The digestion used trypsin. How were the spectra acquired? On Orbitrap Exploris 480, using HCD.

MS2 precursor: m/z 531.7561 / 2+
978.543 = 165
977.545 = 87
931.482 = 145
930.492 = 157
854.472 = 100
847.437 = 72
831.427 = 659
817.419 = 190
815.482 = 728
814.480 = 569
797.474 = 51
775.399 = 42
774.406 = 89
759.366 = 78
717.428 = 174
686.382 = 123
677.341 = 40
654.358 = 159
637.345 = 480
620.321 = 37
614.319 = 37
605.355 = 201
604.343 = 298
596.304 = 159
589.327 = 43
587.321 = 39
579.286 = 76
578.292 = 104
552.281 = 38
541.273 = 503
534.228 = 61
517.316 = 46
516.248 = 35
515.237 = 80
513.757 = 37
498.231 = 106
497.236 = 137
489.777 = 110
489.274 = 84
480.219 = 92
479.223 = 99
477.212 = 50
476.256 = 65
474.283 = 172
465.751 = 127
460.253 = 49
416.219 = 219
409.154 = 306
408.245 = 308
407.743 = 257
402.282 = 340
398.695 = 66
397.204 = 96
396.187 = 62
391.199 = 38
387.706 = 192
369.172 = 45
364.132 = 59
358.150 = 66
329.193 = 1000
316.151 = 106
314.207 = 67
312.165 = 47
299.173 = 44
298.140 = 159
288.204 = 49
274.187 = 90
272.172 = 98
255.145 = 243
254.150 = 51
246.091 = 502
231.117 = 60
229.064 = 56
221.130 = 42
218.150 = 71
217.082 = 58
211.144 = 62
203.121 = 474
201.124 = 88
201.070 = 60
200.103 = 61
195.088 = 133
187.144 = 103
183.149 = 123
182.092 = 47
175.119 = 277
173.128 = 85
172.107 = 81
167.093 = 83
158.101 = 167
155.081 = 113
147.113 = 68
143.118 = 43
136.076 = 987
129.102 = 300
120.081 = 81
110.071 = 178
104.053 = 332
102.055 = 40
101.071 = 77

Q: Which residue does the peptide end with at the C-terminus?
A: That is arginine (R).

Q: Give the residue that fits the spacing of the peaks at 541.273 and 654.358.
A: Gap 113.085: leucine or isoleucine (L/I), residue mass 113.084.

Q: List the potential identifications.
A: MNYLPDPGR - 99%

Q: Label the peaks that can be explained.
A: 175.119 [y(1)], 329.193 [y(3)], 541.273 [y(5)], 654.358 [y(6)], 817.419 [y(7)], 246.091 [b(2)], 409.154 [b(3)], 312.165 [y(3)-NH3], 229.064 [b(2)-NH3], 391.199 [int(NYL)], 104.053 [immonium M], 136.076 [immonium Y]
Probably co-isolated: QAVDTVYPLSDVRK, 3+, precursor 530.96. Ions: 147.113 [y(1)], 200.103 [b(2)], 299.173 [b(3)], 402.282 [y(3)], 604.343 [y(5)], 717.428 [y(6)], 814.480 [y(7)], 977.545 [y(8)]